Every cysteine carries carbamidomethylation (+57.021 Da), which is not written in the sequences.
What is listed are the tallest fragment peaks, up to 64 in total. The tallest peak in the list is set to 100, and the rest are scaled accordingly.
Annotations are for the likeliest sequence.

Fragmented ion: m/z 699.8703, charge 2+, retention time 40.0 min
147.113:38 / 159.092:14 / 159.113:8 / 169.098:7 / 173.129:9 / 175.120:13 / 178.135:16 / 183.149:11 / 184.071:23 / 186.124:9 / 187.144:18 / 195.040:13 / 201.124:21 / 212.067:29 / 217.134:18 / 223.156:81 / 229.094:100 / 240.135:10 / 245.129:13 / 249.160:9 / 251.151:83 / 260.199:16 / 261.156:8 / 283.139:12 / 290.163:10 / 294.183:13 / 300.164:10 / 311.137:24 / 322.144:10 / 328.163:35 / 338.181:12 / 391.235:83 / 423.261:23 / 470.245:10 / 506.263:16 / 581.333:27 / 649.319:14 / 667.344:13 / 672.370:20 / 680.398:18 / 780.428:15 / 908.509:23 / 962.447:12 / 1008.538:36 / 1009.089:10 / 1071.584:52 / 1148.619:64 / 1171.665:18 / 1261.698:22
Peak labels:
m/z 147.113: y1 +K
m/z 260.199: y2 +L
m/z 423.261: y3 +Y
m/z 581.333: y5 +SA
m/z 680.398: y6 +V
m/z 908.509: y8 +DI
m/z 1071.584: y9 +Y
m/z 229.094: b2 +NN
m/z 328.163: b3 +V
m/z 212.067: b2-NH3
m/z 311.137: b3-NH3
m/z 300.164: a3
ID: NNVYDIVSAYLK [almost certain]
Precursor error: +5.0 ppm
Share of listed intensity explained: 34%
Backbone bonds with an ion: 8 of 11
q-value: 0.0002
Likely interfering peptide: HLSLSELIDPFK, charge 2, m/z 699.89; its peaks: b2 251.151, y2 294.183, b3 338.181, y3 391.235, y4 506.263, b6 667.344, b7 780.428, b9 1008.538, y10 1148.619

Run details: Experimental condition: organism: Plasmodium falciparum; strain: NF54; extract: streptavidin pull-down of biotinylated proteins; method: nanoLC-MS/MS Orbitrap Exploris 480 DDA positive mode. The proteins underwent trypsin digestion. Fragmented using HCD.